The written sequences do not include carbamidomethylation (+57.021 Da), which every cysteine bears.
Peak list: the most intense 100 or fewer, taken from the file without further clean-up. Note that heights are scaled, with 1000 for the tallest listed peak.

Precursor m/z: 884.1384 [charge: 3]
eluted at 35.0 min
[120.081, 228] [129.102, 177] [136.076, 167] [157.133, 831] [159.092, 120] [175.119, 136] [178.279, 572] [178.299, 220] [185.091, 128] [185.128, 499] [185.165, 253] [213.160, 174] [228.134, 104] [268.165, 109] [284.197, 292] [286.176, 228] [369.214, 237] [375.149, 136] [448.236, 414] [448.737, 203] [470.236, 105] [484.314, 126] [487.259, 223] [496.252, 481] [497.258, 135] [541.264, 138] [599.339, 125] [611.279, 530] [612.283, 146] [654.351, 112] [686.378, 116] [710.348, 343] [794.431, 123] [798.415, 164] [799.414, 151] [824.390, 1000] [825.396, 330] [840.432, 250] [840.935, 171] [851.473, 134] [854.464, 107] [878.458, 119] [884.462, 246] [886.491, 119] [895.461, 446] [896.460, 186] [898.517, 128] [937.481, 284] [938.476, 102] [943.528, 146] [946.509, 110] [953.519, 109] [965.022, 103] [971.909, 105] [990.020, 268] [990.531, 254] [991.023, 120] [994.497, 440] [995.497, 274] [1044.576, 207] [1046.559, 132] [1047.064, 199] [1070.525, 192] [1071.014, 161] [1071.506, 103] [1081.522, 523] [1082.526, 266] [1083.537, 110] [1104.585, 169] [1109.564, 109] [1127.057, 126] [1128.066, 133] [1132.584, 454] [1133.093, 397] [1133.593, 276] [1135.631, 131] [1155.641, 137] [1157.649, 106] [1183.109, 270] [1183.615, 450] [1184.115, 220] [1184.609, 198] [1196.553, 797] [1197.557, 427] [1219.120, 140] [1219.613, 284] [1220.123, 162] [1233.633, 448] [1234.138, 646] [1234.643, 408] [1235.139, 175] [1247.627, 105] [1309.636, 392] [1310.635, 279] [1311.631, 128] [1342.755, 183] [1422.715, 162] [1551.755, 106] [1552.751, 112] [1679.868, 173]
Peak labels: 175.119 [y1 +R]; 496.252 [y4 +SSF]; 611.279 [y5 +D]; 710.348 [y6 +V]; 824.390 [y7 +N]; 937.481 [y8 +I]; 994.497 [y9 +G]; 1081.522 [y10 +S]; 541.264 [y10²⁺]; 1196.553 [y11 +D]; 1309.636 [y12 +L]; 1422.715 [y13 +L]; 1551.755 [y14 +E]; 1679.868 [y15 +K]; 840.432 [y15²⁺]; 946.509 [y17²⁺ +LV]; 990.020 [y18²⁺ +S]; 1046.559 [y19²⁺ +I]; 1132.584 [y21²⁺ +GD]; 1183.109 [y22²⁺ +T]; 1233.633 [y23²⁺ +T]; 185.128 [b2 +AL]; 286.176 [b3 +T]; 268.165 [b3-H2O]; 369.214 [b4-H2O]; 654.351 [b7-H2O]; 854.464 [b9-H2O]; 953.519 [b10-H2O]; 157.133 [a2]; 228.134 [internal-IN]; 375.149 [internal-TTGD]; 484.314 [internal-KELL]; 120.081 [imm F]; 497.258 [y4 iso1]; 612.283 [y5 iso1]; 825.396 [y7 iso1]; 840.935 [y15²⁺ iso1]; 938.476 [y8 iso1]; 995.497 [y9 iso1]; 1047.064 [y19²⁺ iso1]; 1082.526 [y10 iso1]; 1083.537 [y10 iso2]; 1133.093 [y21²⁺ iso1]; 1133.593 [y21²⁺ iso2]; 1183.615 [y22²⁺ iso1]; 1184.115 [y22²⁺ iso2]; 1184.609 [y22²⁺ iso3]; 1197.557 [y11 iso1]; 1234.138 [y23²⁺ iso1]; 1234.643 [y23²⁺ iso2]; 1235.139 [y23²⁺ iso3]; 1310.635 [y12 iso1]; 1311.631 [y12 iso2]; 1552.751 [y14 iso1]
Sequence: ALTTGDISLVKELLDSGINVDSSFR
Confidence: very strong, 99%
Modified residues: none
Calculated monoisotopic mass: 2649.3861 Da
Mass error: +2.7 ppm
Explained intensity: 65%
Bond coverage: 19 of 24
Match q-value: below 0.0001
From protein: Ankyrin repeat, SAM and basic leucine zipper domain-containing protein 1 (Asz1, Q8VD46)
Species: Mus musculus
Precursor neutral mass: 2649.393 Da
Probably mixed in: LVALLDTLDRWIDETPPVDQPSR [z=3] - 213.160 [b2]; 284.197 [b3]; 487.259 [y4]; 798.415 [y7]; 895.461 [y8]

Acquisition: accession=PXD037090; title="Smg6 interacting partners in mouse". The sample analysed here came from Mus musculus. Experimental condition: material: chromatoid body from testis; genotype: control (Smg6 floxed, Ngn3-Cre negative); extract: DDX4 immunoprecipitation (chromatoid body isolation). Digest: trypsin. Recorded with HCD fragmentation (instrument: LTQ Orbitrap Elite).